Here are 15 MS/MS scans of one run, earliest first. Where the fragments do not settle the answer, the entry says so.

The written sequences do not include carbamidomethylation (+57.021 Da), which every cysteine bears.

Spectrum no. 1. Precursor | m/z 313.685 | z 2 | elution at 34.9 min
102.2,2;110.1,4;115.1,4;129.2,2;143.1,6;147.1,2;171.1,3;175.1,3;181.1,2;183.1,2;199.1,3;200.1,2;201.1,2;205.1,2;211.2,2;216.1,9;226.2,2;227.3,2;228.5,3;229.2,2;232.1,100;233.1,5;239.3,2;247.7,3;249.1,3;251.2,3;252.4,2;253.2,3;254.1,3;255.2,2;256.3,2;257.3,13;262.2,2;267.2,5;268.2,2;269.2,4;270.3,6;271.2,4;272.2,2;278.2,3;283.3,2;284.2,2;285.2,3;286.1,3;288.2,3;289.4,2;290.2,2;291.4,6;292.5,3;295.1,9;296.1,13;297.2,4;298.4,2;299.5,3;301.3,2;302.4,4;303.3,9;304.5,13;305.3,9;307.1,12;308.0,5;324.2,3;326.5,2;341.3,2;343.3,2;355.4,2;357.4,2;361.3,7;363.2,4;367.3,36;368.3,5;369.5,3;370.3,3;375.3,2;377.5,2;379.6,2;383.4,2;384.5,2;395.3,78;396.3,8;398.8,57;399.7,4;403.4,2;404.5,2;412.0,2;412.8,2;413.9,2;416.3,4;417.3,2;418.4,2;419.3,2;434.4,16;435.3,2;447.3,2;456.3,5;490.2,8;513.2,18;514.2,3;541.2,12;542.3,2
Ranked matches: unassigned

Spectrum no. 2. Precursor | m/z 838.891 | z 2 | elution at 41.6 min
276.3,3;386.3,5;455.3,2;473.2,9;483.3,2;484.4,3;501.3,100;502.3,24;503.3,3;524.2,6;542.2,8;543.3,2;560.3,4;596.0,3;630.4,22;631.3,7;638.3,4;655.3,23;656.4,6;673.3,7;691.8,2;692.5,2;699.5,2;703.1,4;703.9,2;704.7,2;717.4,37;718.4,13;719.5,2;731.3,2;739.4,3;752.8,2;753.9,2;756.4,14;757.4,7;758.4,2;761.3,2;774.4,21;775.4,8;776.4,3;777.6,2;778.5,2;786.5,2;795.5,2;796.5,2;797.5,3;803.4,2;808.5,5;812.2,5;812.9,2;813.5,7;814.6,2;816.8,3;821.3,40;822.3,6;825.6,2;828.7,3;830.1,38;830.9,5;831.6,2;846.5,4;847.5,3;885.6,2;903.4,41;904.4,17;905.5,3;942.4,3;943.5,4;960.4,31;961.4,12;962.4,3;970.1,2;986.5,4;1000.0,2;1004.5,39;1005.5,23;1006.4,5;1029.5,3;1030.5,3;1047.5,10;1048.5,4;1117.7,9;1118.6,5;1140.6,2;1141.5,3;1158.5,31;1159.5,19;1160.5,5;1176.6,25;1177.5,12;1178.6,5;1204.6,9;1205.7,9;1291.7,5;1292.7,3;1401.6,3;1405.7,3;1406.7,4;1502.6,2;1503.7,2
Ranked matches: none found

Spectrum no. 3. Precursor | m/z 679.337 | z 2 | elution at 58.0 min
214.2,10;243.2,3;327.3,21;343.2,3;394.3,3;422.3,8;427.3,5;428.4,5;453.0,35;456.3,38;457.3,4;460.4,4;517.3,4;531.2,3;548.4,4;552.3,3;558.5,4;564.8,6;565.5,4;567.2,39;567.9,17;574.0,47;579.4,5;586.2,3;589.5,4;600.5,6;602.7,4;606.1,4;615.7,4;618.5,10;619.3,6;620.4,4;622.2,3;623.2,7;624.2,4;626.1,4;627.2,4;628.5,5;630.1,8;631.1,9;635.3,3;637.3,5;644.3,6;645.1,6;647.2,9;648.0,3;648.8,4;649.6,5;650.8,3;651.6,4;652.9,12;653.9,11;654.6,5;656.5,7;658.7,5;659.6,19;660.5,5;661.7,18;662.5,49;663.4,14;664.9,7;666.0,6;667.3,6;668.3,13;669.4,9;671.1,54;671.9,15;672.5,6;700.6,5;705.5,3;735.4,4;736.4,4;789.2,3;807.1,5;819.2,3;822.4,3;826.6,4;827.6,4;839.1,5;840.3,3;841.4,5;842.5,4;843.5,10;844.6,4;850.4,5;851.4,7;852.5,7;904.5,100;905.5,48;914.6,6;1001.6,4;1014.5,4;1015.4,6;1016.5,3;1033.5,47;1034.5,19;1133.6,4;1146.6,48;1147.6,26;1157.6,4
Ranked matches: no reliable match

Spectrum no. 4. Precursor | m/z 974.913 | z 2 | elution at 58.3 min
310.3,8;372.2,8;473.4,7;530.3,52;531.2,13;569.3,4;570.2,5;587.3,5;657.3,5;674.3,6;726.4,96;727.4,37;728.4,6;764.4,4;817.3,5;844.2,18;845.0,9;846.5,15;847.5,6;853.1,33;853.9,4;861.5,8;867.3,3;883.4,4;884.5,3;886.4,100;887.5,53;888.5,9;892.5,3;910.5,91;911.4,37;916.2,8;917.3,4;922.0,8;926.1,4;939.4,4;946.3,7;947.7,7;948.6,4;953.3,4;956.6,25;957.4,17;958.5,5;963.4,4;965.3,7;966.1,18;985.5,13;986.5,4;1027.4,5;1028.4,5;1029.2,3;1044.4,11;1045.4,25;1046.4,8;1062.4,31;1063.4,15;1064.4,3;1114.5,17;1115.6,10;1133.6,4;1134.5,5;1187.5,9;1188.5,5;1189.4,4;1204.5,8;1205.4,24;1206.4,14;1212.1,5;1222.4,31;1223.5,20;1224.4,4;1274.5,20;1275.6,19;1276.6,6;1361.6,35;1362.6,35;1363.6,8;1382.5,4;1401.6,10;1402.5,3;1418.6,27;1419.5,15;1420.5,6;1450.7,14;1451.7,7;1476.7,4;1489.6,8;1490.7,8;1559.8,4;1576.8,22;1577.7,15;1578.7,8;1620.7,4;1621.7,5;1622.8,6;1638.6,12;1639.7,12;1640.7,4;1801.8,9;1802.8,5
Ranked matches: unassigned

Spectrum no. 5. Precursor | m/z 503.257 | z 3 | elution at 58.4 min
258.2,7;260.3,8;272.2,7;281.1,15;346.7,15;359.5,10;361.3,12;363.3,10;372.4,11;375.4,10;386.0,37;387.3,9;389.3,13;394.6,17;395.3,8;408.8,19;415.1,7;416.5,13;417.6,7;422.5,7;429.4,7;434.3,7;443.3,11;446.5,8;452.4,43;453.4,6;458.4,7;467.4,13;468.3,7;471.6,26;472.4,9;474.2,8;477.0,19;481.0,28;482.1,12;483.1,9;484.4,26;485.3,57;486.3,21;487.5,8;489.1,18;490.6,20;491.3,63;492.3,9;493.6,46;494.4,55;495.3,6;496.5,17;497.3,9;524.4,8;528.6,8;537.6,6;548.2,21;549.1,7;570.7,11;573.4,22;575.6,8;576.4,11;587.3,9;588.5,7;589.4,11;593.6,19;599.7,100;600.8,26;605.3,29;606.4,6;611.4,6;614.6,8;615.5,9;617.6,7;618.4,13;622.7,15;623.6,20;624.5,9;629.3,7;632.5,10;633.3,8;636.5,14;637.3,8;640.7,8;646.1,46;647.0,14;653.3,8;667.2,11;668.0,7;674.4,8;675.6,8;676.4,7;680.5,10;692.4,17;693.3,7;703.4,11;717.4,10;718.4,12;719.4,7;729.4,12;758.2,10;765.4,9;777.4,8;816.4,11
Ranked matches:
1. RFDGIGGLSGGGATSR	0.98
Modifications: none
Theoretical neutral mass: 1506.7539 Da
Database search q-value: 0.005
Peak identities:
363.3 y3
434.3 y4
491.3 y5
548.2 y6
605.3 y7
692.4 y8
346.7 y8²⁺
589.4 b5
703.4 b7
816.4 b8
408.8 b8²⁺
452.4 b9²⁺
481.0 b10²⁺
573.4 b13²⁺
629.3 b6-NH3
492.3 y5 isotope
549.1 y6 isotope
606.4 y7 isotope
693.3 y8 isotope

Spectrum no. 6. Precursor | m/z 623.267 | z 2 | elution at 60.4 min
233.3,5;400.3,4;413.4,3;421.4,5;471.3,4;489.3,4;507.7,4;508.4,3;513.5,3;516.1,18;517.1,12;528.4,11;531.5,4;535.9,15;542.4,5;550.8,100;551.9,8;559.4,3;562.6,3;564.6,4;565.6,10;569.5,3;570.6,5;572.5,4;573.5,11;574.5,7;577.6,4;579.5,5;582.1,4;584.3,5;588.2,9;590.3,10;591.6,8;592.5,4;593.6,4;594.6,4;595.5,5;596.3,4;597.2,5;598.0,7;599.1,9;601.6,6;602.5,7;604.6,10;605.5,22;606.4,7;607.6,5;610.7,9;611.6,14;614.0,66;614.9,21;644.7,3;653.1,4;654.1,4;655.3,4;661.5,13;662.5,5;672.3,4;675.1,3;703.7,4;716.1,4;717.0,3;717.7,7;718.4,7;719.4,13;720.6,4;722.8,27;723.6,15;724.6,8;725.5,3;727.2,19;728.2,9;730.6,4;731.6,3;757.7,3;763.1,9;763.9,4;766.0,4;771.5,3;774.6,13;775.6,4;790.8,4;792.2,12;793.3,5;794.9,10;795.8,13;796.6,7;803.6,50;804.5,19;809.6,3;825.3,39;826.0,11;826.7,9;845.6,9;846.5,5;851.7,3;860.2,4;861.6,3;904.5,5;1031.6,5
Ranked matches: not identified

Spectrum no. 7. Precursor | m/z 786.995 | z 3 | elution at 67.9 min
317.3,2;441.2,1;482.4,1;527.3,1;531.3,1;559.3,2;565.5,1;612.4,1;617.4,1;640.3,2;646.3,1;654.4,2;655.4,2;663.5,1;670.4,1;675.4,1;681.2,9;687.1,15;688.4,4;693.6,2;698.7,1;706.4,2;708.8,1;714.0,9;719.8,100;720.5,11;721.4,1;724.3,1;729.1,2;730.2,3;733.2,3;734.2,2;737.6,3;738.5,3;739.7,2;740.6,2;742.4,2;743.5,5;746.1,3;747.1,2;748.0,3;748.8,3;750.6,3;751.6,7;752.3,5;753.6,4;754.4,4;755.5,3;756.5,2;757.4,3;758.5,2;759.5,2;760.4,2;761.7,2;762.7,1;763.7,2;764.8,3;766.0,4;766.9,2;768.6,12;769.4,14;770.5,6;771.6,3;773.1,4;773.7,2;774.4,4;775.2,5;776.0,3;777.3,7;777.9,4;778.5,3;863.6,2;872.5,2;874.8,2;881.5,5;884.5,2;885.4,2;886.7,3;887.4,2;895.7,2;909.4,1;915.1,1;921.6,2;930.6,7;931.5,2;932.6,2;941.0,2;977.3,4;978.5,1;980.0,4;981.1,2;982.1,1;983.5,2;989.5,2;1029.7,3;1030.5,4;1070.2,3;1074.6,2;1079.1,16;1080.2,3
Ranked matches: unidentified

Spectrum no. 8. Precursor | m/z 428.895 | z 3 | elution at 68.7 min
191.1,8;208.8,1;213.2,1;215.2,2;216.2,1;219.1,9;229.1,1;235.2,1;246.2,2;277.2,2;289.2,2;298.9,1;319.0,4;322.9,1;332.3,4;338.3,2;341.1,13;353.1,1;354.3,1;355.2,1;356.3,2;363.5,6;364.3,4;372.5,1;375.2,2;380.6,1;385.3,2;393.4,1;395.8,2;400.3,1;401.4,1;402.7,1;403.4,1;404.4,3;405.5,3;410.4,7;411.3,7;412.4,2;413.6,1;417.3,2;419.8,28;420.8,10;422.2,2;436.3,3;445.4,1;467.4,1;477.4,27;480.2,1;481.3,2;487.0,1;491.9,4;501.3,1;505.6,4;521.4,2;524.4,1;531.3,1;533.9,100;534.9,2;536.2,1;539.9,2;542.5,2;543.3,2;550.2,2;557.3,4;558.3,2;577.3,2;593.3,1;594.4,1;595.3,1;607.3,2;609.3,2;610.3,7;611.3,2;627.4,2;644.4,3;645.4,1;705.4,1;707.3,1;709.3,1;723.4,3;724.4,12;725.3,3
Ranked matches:
1. AFLIDEAHVNR	0.90
Modifications: none
Theoretical neutral mass: 1283.6622 Da
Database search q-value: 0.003
Peak identities:
477.4 y8²⁺
533.9 y9²⁺
607.3 y10²⁺
219.1 b2
332.3 b3
191.1 a2

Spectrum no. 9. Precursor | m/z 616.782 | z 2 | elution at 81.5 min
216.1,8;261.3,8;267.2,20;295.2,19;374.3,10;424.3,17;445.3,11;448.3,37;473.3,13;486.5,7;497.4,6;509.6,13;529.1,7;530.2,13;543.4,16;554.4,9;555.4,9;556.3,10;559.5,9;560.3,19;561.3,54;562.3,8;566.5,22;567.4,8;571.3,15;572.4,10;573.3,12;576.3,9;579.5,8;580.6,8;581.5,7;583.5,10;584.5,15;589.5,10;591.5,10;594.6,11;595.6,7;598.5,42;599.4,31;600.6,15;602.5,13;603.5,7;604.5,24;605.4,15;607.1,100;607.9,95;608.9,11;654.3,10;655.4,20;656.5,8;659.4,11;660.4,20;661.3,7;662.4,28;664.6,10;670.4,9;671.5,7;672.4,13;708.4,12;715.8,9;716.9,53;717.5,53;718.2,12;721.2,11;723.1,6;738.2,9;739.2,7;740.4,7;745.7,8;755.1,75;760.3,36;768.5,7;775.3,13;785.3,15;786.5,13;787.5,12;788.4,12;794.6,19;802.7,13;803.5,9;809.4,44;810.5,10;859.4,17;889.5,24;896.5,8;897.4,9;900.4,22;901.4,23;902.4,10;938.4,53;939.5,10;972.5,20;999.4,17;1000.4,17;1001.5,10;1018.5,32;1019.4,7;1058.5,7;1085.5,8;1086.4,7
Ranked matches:
1. FFEFGSNEQK	0.90
Modifications: none
Theoretical neutral mass: 1231.5510 Da
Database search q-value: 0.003
Peak identities:
662.4 y6
809.4 y7
938.4 y8
1085.5 y9
295.2 b2
424.3 b3
571.3 b4
267.2 a2
1058.5 a9
543.4 a4 or y9²⁺
810.5 y7 isotope
939.5 y8 isotope

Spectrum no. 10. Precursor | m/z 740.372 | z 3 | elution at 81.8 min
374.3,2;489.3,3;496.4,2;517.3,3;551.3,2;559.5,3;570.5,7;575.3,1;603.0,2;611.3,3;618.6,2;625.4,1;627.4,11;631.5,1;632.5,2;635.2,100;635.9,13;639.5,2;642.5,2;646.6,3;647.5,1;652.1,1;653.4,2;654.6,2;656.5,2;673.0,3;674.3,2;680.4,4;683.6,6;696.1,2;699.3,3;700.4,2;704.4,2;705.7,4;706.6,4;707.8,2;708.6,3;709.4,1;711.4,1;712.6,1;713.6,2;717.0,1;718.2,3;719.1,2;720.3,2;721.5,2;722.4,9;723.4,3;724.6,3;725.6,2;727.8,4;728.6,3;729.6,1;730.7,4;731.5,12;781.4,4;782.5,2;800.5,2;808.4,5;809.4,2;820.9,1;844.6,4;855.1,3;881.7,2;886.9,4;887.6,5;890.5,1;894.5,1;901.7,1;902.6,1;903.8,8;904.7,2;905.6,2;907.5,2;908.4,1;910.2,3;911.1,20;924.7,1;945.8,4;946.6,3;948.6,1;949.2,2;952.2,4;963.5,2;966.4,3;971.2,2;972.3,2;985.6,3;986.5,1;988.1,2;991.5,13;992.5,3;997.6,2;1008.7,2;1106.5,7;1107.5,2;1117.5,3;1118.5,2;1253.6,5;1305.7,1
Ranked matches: no reliable match

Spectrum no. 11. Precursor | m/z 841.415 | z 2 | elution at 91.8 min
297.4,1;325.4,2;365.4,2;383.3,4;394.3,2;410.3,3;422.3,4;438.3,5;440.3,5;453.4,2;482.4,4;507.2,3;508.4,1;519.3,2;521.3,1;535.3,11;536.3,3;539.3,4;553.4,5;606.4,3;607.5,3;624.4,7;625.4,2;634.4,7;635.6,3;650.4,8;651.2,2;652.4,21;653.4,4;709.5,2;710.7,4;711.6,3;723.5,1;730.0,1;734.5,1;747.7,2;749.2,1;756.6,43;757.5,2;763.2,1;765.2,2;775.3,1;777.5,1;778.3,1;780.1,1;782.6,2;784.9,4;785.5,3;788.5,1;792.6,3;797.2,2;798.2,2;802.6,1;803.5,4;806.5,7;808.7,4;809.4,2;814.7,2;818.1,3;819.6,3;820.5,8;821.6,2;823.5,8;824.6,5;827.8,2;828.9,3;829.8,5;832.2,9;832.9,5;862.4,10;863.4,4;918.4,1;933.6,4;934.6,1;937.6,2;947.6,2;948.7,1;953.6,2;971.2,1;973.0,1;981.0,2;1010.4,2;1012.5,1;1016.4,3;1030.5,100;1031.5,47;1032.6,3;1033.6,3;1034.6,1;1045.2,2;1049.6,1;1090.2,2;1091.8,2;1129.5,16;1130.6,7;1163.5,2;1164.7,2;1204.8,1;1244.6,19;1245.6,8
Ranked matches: none found

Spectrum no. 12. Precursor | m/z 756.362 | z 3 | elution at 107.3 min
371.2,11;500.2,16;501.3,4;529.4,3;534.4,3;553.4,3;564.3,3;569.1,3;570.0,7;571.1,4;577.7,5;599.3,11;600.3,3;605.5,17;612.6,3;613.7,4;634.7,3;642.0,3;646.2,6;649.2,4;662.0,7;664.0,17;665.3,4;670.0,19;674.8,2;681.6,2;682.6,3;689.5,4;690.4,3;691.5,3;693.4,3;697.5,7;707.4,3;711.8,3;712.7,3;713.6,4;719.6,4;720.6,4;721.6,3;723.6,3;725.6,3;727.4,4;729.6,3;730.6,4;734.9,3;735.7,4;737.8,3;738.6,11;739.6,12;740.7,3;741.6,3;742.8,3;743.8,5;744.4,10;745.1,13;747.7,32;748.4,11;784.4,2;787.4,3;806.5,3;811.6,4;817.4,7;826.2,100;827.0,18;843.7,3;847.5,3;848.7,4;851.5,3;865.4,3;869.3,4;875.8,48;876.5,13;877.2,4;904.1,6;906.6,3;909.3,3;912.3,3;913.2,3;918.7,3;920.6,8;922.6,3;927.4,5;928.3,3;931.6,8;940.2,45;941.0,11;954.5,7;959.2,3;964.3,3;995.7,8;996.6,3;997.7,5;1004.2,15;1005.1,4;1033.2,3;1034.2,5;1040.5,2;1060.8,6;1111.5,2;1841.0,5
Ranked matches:
1. EMQEVEQALAAQKEEFQMK	0.99
Modifications: none
Theoretical neutral mass: 2266.0610 Da
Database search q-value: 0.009
Peak identities:
553.4 y4
570.0 y9²⁺
605.5 y10²⁺
662.0 y11²⁺
697.5 y12²⁺
826.2 y14²⁺
875.8 y15²⁺
940.2 y16²⁺
1004.2 y17²⁺
670.0 y17³⁺
931.6 b16²⁺
371.2 b3-H2O
500.2 b4-H2O
599.3 b5-H2O
927.4 b8-H2O
501.3 b4-H2O isotope

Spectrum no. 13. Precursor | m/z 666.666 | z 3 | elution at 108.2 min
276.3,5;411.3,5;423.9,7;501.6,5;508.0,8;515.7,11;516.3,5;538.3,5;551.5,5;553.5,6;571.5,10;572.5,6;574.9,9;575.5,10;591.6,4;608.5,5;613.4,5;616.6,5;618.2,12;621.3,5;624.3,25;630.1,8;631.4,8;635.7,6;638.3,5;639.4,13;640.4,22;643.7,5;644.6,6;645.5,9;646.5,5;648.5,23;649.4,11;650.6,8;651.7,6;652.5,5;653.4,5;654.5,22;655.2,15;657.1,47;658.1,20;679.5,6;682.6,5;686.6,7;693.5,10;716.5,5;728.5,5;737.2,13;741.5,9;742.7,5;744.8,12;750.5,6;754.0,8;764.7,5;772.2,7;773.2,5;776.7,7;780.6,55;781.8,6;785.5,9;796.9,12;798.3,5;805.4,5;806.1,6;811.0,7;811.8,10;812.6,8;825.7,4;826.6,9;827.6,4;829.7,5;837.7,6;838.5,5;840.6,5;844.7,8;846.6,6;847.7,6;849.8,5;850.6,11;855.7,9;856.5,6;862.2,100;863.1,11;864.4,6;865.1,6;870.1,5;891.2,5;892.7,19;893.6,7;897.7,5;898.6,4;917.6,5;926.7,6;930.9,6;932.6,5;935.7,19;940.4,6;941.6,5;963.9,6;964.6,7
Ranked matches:
1. AGFYSTDLLPSPPDDFKK	0.90
Modifications: none
Theoretical neutral mass: 1996.9782 Da
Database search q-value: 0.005
Peak identities:
515.7 y9²⁺
737.2 y13²⁺
780.6 y14²⁺
862.2 y15²⁺
935.7 y16²⁺
624.3 y16³⁺
276.3 b3

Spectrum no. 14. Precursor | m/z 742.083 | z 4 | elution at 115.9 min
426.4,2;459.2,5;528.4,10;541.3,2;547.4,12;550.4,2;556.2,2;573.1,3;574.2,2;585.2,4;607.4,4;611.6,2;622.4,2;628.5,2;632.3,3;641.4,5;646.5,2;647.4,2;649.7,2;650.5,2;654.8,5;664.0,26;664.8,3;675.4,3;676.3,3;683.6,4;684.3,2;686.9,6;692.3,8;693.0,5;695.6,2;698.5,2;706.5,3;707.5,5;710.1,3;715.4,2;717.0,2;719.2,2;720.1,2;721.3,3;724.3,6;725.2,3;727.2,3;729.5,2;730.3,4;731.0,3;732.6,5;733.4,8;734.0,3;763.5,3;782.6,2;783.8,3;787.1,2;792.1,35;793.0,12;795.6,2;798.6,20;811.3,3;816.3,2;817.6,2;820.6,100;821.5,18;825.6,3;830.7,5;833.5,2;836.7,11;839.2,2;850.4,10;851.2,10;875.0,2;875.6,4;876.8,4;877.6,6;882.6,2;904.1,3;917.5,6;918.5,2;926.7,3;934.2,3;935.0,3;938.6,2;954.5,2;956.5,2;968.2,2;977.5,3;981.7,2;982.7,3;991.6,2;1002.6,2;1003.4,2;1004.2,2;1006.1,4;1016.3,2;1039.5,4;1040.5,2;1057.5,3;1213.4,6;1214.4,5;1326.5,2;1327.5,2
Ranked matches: none found

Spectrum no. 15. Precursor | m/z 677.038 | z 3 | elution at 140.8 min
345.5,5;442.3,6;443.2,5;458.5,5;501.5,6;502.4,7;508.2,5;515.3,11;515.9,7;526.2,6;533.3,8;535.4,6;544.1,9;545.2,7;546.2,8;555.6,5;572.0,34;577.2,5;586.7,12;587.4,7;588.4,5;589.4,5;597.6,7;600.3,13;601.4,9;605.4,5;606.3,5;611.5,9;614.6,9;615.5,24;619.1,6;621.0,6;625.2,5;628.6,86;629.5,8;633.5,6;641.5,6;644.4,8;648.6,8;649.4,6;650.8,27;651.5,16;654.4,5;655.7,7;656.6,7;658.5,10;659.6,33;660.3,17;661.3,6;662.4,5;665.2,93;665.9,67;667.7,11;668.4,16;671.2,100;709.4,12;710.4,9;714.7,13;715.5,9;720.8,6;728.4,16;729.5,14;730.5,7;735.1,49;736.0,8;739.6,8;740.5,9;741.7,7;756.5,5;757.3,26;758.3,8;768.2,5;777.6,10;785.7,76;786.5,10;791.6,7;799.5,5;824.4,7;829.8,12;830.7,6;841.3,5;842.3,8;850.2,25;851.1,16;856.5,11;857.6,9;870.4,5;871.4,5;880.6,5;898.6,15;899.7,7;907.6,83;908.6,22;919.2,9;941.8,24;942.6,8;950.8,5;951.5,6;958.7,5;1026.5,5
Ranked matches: unassigned

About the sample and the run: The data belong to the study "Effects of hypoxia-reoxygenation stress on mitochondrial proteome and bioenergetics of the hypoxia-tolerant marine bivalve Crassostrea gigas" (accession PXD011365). Organism of origin: Magallana gigas. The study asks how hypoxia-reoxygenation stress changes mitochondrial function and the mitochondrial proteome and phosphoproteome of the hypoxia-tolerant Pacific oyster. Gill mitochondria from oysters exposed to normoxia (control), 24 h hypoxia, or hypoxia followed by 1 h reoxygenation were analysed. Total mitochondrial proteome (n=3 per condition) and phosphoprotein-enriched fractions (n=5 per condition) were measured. Proteins were cut into peptides with trypsin. The peptide ions were fragmented by CID. The fragment scans are low resolution (about ±0.5 m/z).